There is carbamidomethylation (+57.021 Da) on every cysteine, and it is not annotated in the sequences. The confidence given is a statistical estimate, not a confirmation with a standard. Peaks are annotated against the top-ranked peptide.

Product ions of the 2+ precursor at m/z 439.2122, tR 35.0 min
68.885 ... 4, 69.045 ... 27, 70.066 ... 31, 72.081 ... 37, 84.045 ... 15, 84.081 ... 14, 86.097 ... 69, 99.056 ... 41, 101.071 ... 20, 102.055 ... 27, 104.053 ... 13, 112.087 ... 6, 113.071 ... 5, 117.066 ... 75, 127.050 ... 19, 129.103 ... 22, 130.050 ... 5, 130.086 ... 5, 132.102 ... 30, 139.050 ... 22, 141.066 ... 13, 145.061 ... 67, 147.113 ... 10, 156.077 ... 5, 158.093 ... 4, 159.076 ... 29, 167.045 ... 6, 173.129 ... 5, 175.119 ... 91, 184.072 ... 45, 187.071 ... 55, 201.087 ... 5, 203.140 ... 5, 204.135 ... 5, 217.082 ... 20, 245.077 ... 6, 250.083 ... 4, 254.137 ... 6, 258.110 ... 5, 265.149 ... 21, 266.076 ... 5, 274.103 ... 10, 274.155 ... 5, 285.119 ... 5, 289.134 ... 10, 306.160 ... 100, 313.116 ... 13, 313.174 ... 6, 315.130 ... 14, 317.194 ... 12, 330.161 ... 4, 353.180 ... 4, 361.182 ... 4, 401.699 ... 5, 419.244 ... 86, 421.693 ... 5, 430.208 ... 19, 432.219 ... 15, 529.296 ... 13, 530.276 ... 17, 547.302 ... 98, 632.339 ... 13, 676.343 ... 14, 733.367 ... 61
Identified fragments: 175.119 (y1 +R) | 306.160 (y2 +M) | 419.244 (y3 +I) | 547.302 (y4 +Q) | 274.155 (y4++) | 676.343 (y5 +E) | 733.367 (y6 +G) | 145.061 (b2 +GS) | 158.093 (y1-NH3) | 289.134 (y2-NH3) | 530.276 (y4-NH3) | 330.161 (y5-NH3++) | 401.699 (y7-H2O++) | 127.050 (b2-H2O) | 184.072 (b3-H2O) | 313.116 (b4-H2O) | 117.066 (a2) | 430.208 (precursor-H2O++) | 159.076 (int(GE-CO)) | 187.071 (int(GE)) | 258.110 (int(EQ)) | 274.103 (int(SGE)) | 315.130 (int(GEQ)) | 84.045 (imm. E-H2O) | 86.097 (imm. L/I) | 101.071 (imm. Q) | 102.055 (imm. E) | 104.053 (imm. M) | 112.087 (imm. R-NH3)
Top hit: GSGEQIMR
How sure: very high, 99%
Molecular formula: C34H60N12O13S
Calculated mass: 876.4124 Da
Mass error: -2.9 ppm
Intensity explained: 70%
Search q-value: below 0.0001
Protein: DUF4136 domain-containing protein (PA4793, Q9HV15)
Location: 153-160

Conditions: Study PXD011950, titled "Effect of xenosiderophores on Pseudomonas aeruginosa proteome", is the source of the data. The sample analysed here came from Pseudomonas aeruginosa PAO1. Proteins were cut into peptides with trypsin. Which instrument? Q Exactive.